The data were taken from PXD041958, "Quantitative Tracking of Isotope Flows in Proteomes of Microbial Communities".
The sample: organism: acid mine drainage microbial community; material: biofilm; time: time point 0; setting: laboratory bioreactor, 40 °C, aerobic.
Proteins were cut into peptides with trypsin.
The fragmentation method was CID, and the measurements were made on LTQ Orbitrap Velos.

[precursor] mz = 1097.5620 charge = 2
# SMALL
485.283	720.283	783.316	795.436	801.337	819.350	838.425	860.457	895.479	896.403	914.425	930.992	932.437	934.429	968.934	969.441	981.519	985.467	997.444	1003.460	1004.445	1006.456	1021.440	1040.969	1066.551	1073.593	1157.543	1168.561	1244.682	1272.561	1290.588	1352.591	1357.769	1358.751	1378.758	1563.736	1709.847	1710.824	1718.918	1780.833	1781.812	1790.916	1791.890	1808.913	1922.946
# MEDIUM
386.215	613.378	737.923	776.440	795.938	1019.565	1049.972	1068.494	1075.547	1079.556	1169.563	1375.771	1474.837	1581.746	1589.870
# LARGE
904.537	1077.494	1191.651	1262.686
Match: MTTAAEDVLATADKYKVNPR
Probability: 0.99
Precursor mass error: -0.2 ppm; Explained intensity: 67%; Cleavages seen: 16 of 19; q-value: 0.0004
Assignments: 904.54 = y(7); 1262.69 = y(11); 1191.65 = y(10); 1375.77 = y(12); 776.44 = y(6); 1019.57 = y(8); 1474.84 = y(13); 613.38 = y(5); 737.92 = y(13)^2; 1589.87 = y(14); 1581.75 = b(15); 386.22 = y(3); 795.94 = y(14)^2 iso1; 720.28 = b(7); 485.28 = y(4); 981.52 = y(18)^2; 819.35 = b(8); 914.43 = b(9)-H2O; 985.47 = b(10)-H2O; 1790.92 = b(17)-H2O; 801.34 = b(8)-H2O; 930.99 = y(17)^2; 1808.91 = b(17); 795.44 = y(14)^2; 895.48 = y(16)^2; 1922.95 = b(18); 1709.85 = b(16); 932.44 = b(9); 1290.59 = b(13); 1244.68 = y(11)-H2O; 1718.92 = y(15); 1791.89 = b(17)-NH3; 1357.77 = y(12)-H2O; 1358.75 = y(12)-NH3; 1563.74 = b(15)-H2O; 1157.54 = b(12)-H2O